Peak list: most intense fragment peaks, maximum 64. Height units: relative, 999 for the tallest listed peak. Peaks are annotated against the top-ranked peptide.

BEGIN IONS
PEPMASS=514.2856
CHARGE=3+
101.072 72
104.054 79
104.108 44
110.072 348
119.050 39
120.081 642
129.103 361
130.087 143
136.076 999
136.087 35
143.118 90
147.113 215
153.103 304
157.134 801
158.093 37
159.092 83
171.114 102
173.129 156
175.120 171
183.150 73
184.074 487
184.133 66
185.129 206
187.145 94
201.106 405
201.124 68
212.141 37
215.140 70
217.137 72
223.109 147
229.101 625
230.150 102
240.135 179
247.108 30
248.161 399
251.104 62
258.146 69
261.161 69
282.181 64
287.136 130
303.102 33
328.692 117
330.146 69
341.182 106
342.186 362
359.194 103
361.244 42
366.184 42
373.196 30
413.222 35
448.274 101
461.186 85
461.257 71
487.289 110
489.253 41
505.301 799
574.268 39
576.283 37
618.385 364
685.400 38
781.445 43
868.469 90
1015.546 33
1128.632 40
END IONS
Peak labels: y1 +K = 147.113, y2 +T = 248.161, y3 +L = 361.244, y4 +S = 448.274, y5 +G = 505.301, y6 +L = 618.385, y7 +Y = 781.445, y8 +S = 868.469, y9 +F = 1015.546, y10 +L = 1128.632, b2 +AL = 185.129, b3 +P = 282.181, b4 +M = 413.222, y1-H2O = 129.103, y1-NH3 = 130.087, y2-H2O = 230.150, y5-H2O = 487.289, a2 = 157.134, int. LG-CO = 143.118, int. LG = 171.114, int. SL-CO = 173.129, int. LT-CO = 187.145, int. PM-CO = 201.106, int. SL = 201.124, int. LT = 215.140, int. SY-CO = 223.109, int. PM = 229.101, int. LGS-H2O = 240.135, int. SY = 251.104, int. LGS = 258.146, int. LF = 261.161, int. LPM = 342.186, int. GSLT = 359.194, int. PMLF = 489.253, int. PMLFS = 576.283, M immonium = 104.054, F immonium = 120.081, Y immonium = 136.076
Proposed sequence: ALPMLFSYLGSLTK
Match probability: 0.99
Formula: C73H117N15O19S; Precursor mass error: -1.4 ppm; Matched intensity: 76%; Observed mass: 1539.835 Da

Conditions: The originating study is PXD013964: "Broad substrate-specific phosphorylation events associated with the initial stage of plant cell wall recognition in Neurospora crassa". The analysed material came from Neurospora crassa. Sample details: strain: FGSC 2489; genotype: wild type; medium: Vogel's salts, pre-grown on 2% sucrose; treatment: D-xylose; dose: 2 mM; time: 2 minute. Digested with trypsin. Instrument = Q Exactive.